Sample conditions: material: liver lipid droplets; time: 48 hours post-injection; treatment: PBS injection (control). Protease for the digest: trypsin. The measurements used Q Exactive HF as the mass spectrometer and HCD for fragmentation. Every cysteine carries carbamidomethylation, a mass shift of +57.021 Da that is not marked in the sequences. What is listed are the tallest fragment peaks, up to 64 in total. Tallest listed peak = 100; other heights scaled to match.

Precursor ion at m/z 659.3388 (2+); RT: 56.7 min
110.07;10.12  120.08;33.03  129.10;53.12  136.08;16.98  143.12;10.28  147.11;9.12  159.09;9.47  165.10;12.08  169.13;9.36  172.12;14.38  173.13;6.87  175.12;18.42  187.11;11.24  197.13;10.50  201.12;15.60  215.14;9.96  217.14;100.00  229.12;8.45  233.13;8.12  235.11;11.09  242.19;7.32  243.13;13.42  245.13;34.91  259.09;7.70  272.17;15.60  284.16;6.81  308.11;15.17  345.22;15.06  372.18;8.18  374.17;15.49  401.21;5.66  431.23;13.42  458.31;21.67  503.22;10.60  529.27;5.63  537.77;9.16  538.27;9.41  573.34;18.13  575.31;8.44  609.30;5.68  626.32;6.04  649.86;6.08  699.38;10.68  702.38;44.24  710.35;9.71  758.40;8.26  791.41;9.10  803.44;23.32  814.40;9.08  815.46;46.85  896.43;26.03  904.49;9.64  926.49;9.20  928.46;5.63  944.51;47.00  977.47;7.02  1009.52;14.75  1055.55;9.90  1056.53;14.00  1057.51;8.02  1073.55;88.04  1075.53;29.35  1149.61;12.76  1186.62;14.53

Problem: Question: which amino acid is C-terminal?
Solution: R, arginine.

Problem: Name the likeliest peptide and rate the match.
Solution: MLEELEDIGLR (prob. 0.99)

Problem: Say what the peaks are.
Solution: 175.12 y1; 201.12 internal-DI-CO; 215.14 internal-LE-CO; 217.14 a2; 229.12 internal-DI; 243.13 internal-LE; 245.13 b2; 259.09 internal-EE; 345.22 y3; 372.18 internal-LEE; 374.17 b3; 458.31 y4; 503.22 b4; 573.34 y5; 702.38 y6; 815.46 y7; 926.49 y8-H2O; 944.51 y8; 1056.53 y9-NH3; 1073.55 y9; 1186.62 y10

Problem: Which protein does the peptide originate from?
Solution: Putative utrophin (SMAX5B_019673, A0A2U9CTT6), residues 1673 to 1683; it is shared, with other genes numbering 1.